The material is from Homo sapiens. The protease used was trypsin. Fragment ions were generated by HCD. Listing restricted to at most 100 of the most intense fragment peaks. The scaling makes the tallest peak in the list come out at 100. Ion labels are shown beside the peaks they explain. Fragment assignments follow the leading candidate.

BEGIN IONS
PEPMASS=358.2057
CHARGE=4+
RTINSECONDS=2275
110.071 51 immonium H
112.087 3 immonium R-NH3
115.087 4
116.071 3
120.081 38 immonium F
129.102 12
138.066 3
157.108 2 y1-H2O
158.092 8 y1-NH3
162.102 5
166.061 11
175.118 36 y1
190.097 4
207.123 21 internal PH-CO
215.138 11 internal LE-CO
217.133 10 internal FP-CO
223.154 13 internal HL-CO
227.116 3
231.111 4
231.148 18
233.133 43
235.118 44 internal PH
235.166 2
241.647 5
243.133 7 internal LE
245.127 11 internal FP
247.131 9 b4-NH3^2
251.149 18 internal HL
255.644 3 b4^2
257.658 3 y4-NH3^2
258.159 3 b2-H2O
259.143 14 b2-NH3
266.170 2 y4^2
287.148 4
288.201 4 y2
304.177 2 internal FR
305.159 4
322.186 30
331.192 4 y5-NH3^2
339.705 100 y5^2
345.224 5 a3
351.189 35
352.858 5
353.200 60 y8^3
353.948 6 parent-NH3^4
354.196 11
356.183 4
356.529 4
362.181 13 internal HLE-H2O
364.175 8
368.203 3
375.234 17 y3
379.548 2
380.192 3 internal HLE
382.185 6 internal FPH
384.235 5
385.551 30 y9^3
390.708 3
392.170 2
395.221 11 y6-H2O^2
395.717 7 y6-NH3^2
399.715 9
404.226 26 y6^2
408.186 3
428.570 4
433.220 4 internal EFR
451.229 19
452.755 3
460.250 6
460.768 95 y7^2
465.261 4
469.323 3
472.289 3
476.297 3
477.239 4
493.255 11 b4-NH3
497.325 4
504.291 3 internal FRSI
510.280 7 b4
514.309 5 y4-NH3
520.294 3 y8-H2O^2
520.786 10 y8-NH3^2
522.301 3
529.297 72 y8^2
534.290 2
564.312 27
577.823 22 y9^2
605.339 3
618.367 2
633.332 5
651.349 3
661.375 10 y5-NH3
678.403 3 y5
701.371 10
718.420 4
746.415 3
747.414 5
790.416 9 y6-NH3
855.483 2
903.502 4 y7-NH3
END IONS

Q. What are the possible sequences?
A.
  KFPHLEFRSIR (confident, 99%)

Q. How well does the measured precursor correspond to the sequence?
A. The deviation from the calculated m/z of 358.2070 is -3.7 ppm.

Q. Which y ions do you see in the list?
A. y1, y2, y3, y4, y5, y6, y7, y8 and y9.

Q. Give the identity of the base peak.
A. For m/z 339.705, the assignment is y5^2: the last 5 residues (FRSIR), charge 2+.

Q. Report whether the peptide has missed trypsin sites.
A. Cleavage was missed after K1 and R8, for a total of 2.